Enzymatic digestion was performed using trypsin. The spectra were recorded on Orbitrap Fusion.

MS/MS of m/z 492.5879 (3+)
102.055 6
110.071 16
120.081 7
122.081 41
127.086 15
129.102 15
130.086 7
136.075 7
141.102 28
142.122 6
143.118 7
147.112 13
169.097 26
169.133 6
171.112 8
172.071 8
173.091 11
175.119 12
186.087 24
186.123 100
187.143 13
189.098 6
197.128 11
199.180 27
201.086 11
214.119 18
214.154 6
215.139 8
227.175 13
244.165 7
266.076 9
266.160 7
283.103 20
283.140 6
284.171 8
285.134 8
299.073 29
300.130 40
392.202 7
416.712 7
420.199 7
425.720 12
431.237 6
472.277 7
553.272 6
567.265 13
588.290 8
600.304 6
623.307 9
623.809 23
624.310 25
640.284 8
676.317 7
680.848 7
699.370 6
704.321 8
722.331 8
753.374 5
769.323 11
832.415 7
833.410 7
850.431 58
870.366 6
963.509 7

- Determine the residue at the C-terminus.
  K, that is, lysine.

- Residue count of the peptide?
  Residues: 13.

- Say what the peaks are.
  y1+ +K 147.112
y2+ +H 284.171
y3+ +F 431.237
y6+ +NAH 753.374
y7+ +P 850.431
y7++ 425.720
y8+ +I 963.509
b2+ +NV 214.119
y1-H2O+ 129.102
y1-NH3+ 130.086
y2-H2O+ 266.160
y7-NH3+ 833.410
y11-NH3++ 623.307
b11-NH3++ 588.290
a2+ 186.123
internal PNA 283.140
internal NGQ 300.130
internal PNAH 420.199
internal PNAHF 567.265
internal PNAHFH 704.321
imm(H) 110.071
imm(F) 120.081

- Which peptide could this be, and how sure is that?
  NVNGQIPNAHFHK (confidence 99%)